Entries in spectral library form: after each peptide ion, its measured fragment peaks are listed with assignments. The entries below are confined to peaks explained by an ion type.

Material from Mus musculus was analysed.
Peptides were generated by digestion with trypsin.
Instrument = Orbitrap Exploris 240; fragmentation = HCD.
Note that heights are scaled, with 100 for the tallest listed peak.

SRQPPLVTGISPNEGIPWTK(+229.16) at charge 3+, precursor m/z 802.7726
ion 1533.781: 5 b15
ion 1136.623: 17 b11
ion 1118.609: 7 b11-H2O
ion 1108.628: 17 a11
ion 1049.591: 10 b10
ion 1021.597: 18 a10
ion 936.509: 11 b9
ion 879.491: 4 b8
ion 778.444: 7 b7
ion 760.442: 100 y4
ion 750.448: 10 a7
ion 679.376: 4 b6
ion 663.392: 27 y3
ion 477.316: 49 y2
ion 398.161: 11 int(PNEG)
ion 380.725: 11 y4²⁺
ion 376.270: 21 y1
ion 372.193: 6 b3
ion 371.721: 5 y4-H2O²⁺
ion 341.140: 8 int(PNE)
ion 284.135: 6 int(PW)
ion 256.140: 9 int(PW-CO)
ion 244.137: 6 b2
ion 230.167: 15 tag ion
ion 227.111: 4 b2-NH3
ion 212.100: 10 int(PN)
ion 159.089: 5 immonium W
Est. probability: 99%

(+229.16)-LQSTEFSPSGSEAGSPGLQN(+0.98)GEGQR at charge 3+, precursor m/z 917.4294
ion 1271.582: 18 y13
ion 1200.542: 33 y12
ion 1143.524: 10 y11
ion 1056.488: 47 y10
ion 1022.518: 76 b7
ion 1004.511: 20 b7-H2O
ion 994.525: 20 a7
ion 959.437: 29 y9
ion 935.488: 55 b6
ion 907.494: 15 a6
ion 902.417: 14 y8
ion 789.336: 20 y7
ion 788.422: 100 b5
ion 770.412: 8 b5-H2O
ion 760.430: 16 a5
ion 661.279: 58 y6
ion 659.384: 23 b4
ion 643.268: 9 y6-H2O
ion 558.337: 11 b3
ion 546.254: 97 y5
ion 528.749: 21 y10²⁺
ion 471.306: 17 b2
ion 360.194: 13 y3
ion 230.166: 49 tag ion
ion 185.089: 11 int(SP)
ion 175.116: 20 y1
ion 157.095: 16 int(SP-CO)
ion 155.079: 16 int(PG)
ion 120.079: 31 immonium F
Est. probability: 99%

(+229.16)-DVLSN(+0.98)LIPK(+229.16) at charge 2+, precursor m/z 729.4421
ion 1113.687: 2 y8
ion 1014.621: 3 y7
ion 985.560: 17 b7
ion 957.566: 4 a7
ion 901.540: 6 y6
ion 872.478: 34 b6
ion 854.468: 4 b6-H2O
ion 844.485: 5 a6
ion 814.511: 6 y5
ion 759.396: 64 b5
ion 741.385: 3 b5-H2O
ion 720.434: 3 precursor-H2O²⁺
ion 699.485: 18 y4
ion 644.372: 14 b4
ion 626.363: 3 b4-H2O
ion 616.376: 2 a4
ion 586.404: 12 y3
ion 557.341: 20 b3
ion 529.347: 4 a3
ion 473.321: 100 y2
ion 444.259: 23 b2
ion 416.264: 13 a2
ion 376.270: 10 y1
ion 345.192: 30 b1
ion 230.166: 24 tag ion
Est. probability: 99%